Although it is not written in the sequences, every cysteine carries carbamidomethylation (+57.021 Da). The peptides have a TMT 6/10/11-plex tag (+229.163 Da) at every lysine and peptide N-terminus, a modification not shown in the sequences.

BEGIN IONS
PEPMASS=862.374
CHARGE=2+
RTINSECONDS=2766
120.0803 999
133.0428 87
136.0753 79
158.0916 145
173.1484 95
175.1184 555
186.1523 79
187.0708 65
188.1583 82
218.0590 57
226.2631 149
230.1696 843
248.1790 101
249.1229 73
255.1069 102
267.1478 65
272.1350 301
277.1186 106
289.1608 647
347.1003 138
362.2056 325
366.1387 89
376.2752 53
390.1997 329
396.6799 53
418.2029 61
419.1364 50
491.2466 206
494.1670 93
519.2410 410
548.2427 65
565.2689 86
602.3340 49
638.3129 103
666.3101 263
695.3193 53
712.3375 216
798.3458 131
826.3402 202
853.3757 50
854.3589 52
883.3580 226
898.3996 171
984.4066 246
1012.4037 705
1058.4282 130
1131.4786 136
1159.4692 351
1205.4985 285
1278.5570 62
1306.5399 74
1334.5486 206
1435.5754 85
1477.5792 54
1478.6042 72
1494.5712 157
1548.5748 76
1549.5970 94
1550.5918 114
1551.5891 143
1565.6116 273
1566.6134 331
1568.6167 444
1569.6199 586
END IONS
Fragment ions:
m/z 120.0803: imm(F)
m/z 133.0428: imm(C(cam))
m/z 158.0916: y1-NH3
m/z 175.1184: y1
m/z 187.0708: GE internal
m/z 218.0590: CG internal
m/z 230.1696: intact tag
m/z 249.1229: EF-CO internal
m/z 272.1350: y2-NH3
m/z 277.1186: EF internal
m/z 289.1608: y2
m/z 347.1003: CGE internal
m/z 362.2056: a1
m/z 390.1997: b1
m/z 418.2029: y3
m/z 491.2466: a2
m/z 494.1670: EFCG internal
m/z 519.2410: b2
m/z 548.2427: y4-NH3
m/z 565.2689: y4
m/z 638.3129: a3
m/z 666.3101: b3
m/z 712.3375: y5
m/z 798.3458: a4
m/z 826.3402: b4
m/z 883.3580: b5
m/z 898.3996: y7
m/z 984.4066: a6
m/z 1012.4037: b6
m/z 1058.4282: y8
m/z 1131.4786: a7
m/z 1159.4692: b7
m/z 1205.4985: y9
m/z 1306.5399: b8
m/z 1334.5486: y10
m/z 1435.5754: b9
Proposed peptides:
1. CEFCGEFFENR 99%
Mods: only the fixed ones | Chemical formula: C72[13C]4H107N18[15N]O23S2 | Calculated mass: 1722.7333 Da | Share of listed intensity explained: 72% | Backbone bonds with an ion: 10 of 10 | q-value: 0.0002 | Protein match: Protein Wiz (WIZ, O95785) | Taxon: Homo sapiens | Measured neutral mass: 1722.733 Da

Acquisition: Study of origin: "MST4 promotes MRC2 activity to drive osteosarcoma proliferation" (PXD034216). The sample analysed here came from Homo sapiens. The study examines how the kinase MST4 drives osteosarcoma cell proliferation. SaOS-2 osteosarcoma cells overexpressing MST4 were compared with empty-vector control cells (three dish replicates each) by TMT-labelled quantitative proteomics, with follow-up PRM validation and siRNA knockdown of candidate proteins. Experimental condition: strain: SaOS-2; material: osteosarcoma cells; tmt mix: MST4 overexpression and empty vector control, three replicates each. Digest: trypsin. Note that the data were acquired on Orbitrap Fusion with HCD fragmentation.